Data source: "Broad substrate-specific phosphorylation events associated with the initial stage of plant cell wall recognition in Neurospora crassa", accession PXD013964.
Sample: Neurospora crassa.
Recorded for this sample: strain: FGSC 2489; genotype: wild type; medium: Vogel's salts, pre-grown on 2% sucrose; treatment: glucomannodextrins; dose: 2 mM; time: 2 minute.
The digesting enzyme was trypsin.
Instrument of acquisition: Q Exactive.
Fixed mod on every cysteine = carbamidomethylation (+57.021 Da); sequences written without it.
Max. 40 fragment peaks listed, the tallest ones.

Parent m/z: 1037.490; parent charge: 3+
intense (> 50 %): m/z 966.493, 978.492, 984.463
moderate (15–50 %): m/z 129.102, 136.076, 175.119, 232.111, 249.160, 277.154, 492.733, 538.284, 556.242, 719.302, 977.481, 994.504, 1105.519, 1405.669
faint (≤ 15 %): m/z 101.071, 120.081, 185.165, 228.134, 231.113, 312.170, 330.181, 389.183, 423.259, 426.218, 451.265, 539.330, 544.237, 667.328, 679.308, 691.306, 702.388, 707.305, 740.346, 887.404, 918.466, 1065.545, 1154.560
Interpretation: IYINTDKPEIATCNYCGLPFANEHNR
Match probability: 0.90
Calculated monoisotopic mass: 3109.4386 Da; Bonds covered: 7 of 25; Source protein: NADH:ubiquinone oxidoreductase 18.4kD subunit (nuo18.4, Q7RWU3); Residues: 126-151; Taxon: Neurospora crassa; Order taken from the database: I1-Y2, I3-C16, G17-L18, A21-E23, H24-N25
Assignments:
175.119 → y1
426.218 → y3
740.346 → y6
887.404 → y7
984.463 → y8
492.733 → y8^2
1154.560 → y10
277.154 → b2
249.160 → a2
120.081 → imm. F
136.076 → imm. Y